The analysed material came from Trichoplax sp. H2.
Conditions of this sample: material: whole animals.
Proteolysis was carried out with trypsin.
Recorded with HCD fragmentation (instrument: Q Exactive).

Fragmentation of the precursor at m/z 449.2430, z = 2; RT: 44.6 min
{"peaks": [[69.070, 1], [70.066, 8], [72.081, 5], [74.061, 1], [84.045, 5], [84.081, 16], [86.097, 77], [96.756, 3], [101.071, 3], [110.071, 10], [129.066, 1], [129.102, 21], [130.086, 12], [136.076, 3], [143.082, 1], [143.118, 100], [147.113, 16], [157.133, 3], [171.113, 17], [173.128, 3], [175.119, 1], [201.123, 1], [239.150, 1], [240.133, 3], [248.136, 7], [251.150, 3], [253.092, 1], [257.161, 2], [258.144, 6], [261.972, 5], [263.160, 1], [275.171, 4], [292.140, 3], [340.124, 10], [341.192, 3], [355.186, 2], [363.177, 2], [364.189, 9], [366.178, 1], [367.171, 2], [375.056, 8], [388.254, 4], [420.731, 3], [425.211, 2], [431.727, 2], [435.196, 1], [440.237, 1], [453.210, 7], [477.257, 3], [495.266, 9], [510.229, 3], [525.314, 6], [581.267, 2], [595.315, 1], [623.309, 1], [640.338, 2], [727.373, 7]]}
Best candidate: GLSDHIQK 0.99
Modified residues: none
Calculated mass: 896.4716 Da
Precursor error: -0.1 ppm
Share of listed intensity explained: 82%
Protein: CARD domain-containing protein (TRIADDRAFT_59574, B3S613)
Peaks accounted for: 84.05: Q-NH3 immonium, 84.08: K-NH3 immonium, 86.10: L/I immonium, 101.07: Q immonium, 110.07: H immonium, 129.10: y1-H2O+, 130.09: y1-NH3+, 143.12: a2+, 147.11: y1+, 171.11: b2+, 173.13: internal-LS-CO, 201.12: internal-LS, 240.13: b3-H2O+, 251.15: internal-HI, 253.09: internal-DH, 257.16: y2-H2O+, 258.14: b3+, 263.16: y4++, 275.17: y2+, 340.12: internal-SDH, 355.19: y6-H2O++, 364.19: y6++, 366.18: internal-DHI, 388.25: y3+, 420.73: y7++, 440.24: parent-H2O++, 453.21: internal-LSDH, 510.23: b5+, 525.31: y4+, 595.32: a6+, 623.31: b6+, 640.34: y5+, 727.37: y6+